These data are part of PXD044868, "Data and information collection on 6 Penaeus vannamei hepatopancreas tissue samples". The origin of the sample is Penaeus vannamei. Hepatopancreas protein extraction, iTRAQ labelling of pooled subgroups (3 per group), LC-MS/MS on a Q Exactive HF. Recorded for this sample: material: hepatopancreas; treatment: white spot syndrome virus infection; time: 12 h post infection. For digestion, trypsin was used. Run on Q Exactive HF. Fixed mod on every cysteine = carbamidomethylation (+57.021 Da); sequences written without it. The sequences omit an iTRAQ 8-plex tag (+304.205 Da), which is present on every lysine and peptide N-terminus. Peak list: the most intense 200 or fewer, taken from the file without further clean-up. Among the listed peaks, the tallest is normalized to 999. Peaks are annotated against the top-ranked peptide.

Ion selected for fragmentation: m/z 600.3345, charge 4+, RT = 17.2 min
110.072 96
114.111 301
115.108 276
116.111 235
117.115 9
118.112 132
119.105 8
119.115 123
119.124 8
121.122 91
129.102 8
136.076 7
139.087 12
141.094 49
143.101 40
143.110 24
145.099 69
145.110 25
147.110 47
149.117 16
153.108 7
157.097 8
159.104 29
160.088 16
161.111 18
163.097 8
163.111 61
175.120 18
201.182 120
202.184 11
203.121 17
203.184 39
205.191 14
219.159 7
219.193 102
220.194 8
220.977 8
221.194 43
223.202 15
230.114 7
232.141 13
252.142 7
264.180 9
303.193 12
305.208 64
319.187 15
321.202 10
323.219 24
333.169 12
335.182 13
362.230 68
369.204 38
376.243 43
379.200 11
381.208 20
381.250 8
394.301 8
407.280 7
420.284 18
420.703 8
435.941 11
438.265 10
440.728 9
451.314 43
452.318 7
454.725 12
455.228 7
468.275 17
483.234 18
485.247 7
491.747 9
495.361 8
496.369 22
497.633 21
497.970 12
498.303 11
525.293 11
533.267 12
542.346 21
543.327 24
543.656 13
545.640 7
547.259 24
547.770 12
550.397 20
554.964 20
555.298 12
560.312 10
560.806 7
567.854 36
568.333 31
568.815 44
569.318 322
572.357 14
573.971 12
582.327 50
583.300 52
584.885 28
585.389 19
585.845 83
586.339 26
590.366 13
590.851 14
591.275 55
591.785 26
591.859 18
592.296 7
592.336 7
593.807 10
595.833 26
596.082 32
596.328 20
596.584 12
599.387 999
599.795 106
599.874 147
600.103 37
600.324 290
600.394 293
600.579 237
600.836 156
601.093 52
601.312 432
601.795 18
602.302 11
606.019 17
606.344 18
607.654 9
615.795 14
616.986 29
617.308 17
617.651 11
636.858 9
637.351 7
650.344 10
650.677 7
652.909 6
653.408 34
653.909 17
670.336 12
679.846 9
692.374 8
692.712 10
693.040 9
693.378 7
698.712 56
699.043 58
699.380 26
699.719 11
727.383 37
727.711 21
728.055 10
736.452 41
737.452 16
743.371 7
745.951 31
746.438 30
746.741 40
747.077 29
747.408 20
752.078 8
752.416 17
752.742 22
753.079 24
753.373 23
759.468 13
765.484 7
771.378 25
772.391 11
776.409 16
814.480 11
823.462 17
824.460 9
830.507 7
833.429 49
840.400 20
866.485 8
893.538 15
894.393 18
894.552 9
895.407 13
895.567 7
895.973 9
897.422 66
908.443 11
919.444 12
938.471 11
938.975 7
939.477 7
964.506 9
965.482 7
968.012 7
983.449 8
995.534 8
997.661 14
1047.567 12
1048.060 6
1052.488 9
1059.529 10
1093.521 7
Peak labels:
451.314,y(1)
736.452,y(4)
584.885,y(5)^2
653.408,y(6)^2
435.941,y(6)^3
745.951,y(8)^2
497.633,y(8)^3
814.480,y(9)^2
543.327,y(9)^3
606.019,y(11)^3
468.275,b(1)
583.300,b(2)
670.336,b(3)
771.378,b(4)
908.443,b(5)
454.725,b(5)^2
483.234,b(6)^2
1093.521,b(7)
547.259,b(7)^2
615.795,b(8)^2
554.964,b(9)^3
573.971,b(10)^3
616.986,b(11)^3
753.373,b(4)-H2O
595.833,p-H2O^4
596.082,p-NH3^4
110.072,imm H
136.076,imm Y
114.111,reporter ion
115.108,reporter ion
116.111,reporter ion
117.115,reporter ion
118.112,reporter ion
119.105,reporter ion
119.115,reporter ion
121.122,reporter ion
452.318,y(1) 13C
455.228,b(5)^2 13C
497.970,y(8)^3 13C
498.303,y(8)^3 13C2
543.656,y(9)^3 13C
555.298,b(9)^3 13C
585.389,y(5)^2 13C
596.328,p-NH3^4 13C
596.584,p-NH3^4 13C2
653.909,y(6)^2 13C
737.452,y(4) 13C
Best candidate: YDSTHGQHKGEVK
Probability correct: 99%
Mods: only the fixed ones
Calculated monoisotopic mass: 2397.3169 Da
Error: -3.3 ppm
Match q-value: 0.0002
Neutral mass: 2397.309 Da